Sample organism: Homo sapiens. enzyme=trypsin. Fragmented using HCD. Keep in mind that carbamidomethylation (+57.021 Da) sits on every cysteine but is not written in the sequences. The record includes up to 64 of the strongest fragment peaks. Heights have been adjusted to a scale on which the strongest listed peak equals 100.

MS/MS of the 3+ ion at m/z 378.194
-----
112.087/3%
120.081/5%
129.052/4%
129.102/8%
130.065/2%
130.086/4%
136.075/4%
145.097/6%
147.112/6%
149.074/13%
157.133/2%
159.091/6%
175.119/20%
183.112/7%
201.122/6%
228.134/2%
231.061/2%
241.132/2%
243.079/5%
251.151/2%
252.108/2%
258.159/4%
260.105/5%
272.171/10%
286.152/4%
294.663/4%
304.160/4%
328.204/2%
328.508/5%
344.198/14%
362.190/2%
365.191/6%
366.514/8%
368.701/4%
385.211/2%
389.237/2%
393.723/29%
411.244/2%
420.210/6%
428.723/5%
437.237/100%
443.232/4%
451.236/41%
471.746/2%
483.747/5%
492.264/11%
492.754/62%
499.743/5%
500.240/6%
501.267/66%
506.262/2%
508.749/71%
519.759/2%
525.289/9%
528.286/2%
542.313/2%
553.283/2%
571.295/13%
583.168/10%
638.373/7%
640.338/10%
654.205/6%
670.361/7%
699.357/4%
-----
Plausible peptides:
1. MQWVQRQ[Deamidated]R [almost certain]
Mods: deamidation on Q7 | Theoretical neutral mass: 1131.5607 Da | Explained intensity: 48% | Protein match: Probable thioesterase PNKD (PNKD, Q8N490) | Species: Homo sapiens | Neutral mass: 1131.560 Da | Stretches of unproven order: Q5-R6
Assignments: immonium R-NH3 (112.087) | immonium W (159.091) | y1 (175.119) | int(VQ) (228.134) | b2-NH3 (243.079) | b2 (260.105) | y4-NH3^2+ (286.152) | y4^2+ (294.663) | y2 (304.160) | y5^2+ (344.198) | y6-NH3^2+ (428.723) | y6^2+ (437.237) | y3-NH3 (443.232) | y7-NH3^2+ (492.754) | y7^2+ (501.267) | y4-NH3 (571.295) | y5-NH3 (670.361)